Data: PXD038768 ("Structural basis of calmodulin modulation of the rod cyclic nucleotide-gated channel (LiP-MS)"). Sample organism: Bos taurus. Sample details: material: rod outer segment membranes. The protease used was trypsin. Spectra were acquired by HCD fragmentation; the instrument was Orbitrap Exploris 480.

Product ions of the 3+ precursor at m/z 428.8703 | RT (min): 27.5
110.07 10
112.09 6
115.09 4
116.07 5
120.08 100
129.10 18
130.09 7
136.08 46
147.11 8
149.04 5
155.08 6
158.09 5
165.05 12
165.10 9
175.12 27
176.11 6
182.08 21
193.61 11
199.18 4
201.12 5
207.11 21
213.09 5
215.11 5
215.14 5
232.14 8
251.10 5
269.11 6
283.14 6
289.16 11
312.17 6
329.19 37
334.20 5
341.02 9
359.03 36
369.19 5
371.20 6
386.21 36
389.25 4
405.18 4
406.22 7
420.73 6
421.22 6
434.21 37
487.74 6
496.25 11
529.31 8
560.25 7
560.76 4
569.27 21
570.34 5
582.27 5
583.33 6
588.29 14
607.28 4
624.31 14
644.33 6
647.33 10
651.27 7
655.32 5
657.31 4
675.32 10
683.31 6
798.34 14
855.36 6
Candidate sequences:
- FYRDTD(cam)TPGR, 60%
Neutral mass: 1283.589 Da
Peak labels:
112.09,Imm-R-NH3
120.08,Imm-F
136.08,Imm-Y
155.08,int(PG)
158.09,y1-NH3
165.10,y3++
175.12,y1
207.11,y4-NH3++
215.11,y2-NH3
232.14,y2
283.14,a2
312.17,y3-NH3
329.19,y3
487.74,y8++
569.27,y9++
582.27,b4
655.32,a5
683.31,b5
855.36,b6